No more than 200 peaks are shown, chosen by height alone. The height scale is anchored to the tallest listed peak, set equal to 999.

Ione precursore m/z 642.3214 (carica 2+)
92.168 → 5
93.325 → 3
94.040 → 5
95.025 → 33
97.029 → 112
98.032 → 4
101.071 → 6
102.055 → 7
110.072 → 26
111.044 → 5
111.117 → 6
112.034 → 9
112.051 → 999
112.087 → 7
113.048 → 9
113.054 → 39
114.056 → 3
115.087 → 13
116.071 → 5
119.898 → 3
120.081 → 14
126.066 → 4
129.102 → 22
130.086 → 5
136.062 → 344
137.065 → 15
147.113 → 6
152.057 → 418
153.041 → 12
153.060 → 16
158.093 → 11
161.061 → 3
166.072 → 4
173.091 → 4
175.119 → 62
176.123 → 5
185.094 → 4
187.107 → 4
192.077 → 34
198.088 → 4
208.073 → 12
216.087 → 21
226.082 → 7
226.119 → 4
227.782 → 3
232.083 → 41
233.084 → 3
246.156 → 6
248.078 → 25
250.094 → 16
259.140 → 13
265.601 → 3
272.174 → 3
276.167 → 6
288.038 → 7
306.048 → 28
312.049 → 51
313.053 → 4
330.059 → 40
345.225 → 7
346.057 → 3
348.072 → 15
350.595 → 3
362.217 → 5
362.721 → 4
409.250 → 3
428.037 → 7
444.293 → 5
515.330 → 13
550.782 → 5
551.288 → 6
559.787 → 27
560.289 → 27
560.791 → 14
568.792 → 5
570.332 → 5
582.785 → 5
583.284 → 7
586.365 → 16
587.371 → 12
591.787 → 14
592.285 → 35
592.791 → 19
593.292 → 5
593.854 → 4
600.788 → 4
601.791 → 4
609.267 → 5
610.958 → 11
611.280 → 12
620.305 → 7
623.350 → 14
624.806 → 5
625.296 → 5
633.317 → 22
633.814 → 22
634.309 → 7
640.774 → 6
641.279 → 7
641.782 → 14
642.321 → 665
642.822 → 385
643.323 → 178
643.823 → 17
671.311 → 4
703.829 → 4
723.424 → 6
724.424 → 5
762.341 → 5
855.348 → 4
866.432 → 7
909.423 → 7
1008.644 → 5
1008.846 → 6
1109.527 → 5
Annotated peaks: y1 = 175.119; y2 = 276.167; y5 = 623.350; y7 = 866.432; b7 = 762.341; b8 = 909.423; b10 = 1109.527; y1-17 = 158.093; y2-17 = 259.140; prec-18^2+ = 633.317; prec^2+ = 642.321; imm. E = 102.055; imm. R-17 = 112.087; imm. F = 120.081; y1 M+1 = 176.123; prec-18^2+ M+1 = 633.814; prec^2+ M+1 = 642.822; prec^2+ M+2 = 643.323; prec^2+ M+3 = 643.823
Assignment: SSSRNETFVTR (uncertain, 60%)

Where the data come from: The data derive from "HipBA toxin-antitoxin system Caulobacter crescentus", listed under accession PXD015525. The analysed material came from Caulobacter vibrioides NA1000. Experimental condition: strain: NA1000; material: cells; genotype: wild type; time: exponential phase; medium: PYE; extract: SCX fraction, IMAC phosphopeptide enrichment. enzyme=trypsin. How were the spectra acquired? On Q Exactive, using HCD.